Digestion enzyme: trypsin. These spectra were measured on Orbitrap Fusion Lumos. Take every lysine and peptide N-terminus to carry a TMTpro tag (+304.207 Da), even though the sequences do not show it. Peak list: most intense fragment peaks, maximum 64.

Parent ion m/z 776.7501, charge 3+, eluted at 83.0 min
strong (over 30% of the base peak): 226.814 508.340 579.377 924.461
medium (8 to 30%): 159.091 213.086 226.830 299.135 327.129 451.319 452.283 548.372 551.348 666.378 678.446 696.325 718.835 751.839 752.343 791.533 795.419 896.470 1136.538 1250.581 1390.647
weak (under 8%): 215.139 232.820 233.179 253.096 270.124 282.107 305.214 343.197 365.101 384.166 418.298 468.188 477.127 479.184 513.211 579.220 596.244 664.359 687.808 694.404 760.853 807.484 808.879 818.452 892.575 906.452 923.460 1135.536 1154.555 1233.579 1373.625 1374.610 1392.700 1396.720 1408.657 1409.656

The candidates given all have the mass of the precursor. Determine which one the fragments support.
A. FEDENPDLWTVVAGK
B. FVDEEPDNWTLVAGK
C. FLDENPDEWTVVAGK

Choose B, FVDEEPDNWTLVAGK. Tally of matched b and y ions: 5 for A, 13 for B and 6 for C.

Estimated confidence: confident
Assigned peaks: 924.461 = b5+ | 508.340 = y2+ | 579.377 = y3+ | 678.446 = y4+ | 451.319 = y1+ | 795.419 = b4+ | 1250.581 = b8+ | 159.091 = W immonium | 327.129 = int. PDN | 666.378 = b3+ | 551.348 = b2+ | 1136.538 = b7+ | 791.533 = y5+ | 213.086 = int. PD | 896.470 = a5+ | 452.283 = b1+ | 906.452 = b5-H2O+ | 305.214 = intact tag | 892.575 = y6+ | 215.139 = int. TL | 513.211 = int. PDNW